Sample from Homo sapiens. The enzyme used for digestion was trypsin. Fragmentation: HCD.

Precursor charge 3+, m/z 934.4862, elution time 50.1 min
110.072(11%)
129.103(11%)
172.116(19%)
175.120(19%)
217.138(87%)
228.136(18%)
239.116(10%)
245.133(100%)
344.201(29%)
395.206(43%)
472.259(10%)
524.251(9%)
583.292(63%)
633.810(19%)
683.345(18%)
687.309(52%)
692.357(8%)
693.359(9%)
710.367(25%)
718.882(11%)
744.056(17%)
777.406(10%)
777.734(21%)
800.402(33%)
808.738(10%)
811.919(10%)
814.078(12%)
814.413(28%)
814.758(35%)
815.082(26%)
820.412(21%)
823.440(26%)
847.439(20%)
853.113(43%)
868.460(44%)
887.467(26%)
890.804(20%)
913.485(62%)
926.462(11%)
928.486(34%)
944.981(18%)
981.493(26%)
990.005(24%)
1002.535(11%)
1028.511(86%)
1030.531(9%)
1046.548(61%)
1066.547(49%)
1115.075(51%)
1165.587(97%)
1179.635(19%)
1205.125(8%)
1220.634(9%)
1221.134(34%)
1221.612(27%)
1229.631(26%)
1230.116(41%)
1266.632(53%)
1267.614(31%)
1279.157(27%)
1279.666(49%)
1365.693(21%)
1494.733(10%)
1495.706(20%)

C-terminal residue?
Arginine, i.e. R.

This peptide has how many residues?
23 residues.

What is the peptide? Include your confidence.
MLVQTHLQDLKEVTHDLLYEGYR
Estimated confidence: 99%
Competing matches: n/a

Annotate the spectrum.
110.072: immonium H; 175.120: y1; 217.138: a2; 228.136: internal VQ; 239.116: internal TH; 245.133: b2; 344.201: b3; 395.206: y3; 472.259: b4; 524.251: y4; 583.292: y9²⁺; 633.810: y10²⁺; 683.345: y11²⁺; 687.309: y5; 692.357: b6-H2O; 710.367: b6; 718.882: b12²⁺; 800.402: y6; 811.919: y13²⁺; 823.440: b7; 853.113: y21³⁺; 868.460: y14²⁺; 887.467: b15²⁺; 890.804: y22³⁺; 913.485: y7; 928.486: parent-H2O³⁺; 944.981: b16²⁺; 981.493: y16-NH3²⁺; 990.005: y16²⁺; 1028.511: y8; 1046.548: y17²⁺; 1066.547: b9; 1115.075: y18²⁺; 1165.587: y9; 1179.635: b10; 1220.634: y20-H2O²⁺; 1221.134: y20-NH3²⁺; 1229.631: y20²⁺; 1266.632: y10; 1279.157: y21²⁺; 1279.666: y21²⁺ 13C; 1365.693: y11; 1494.733: y12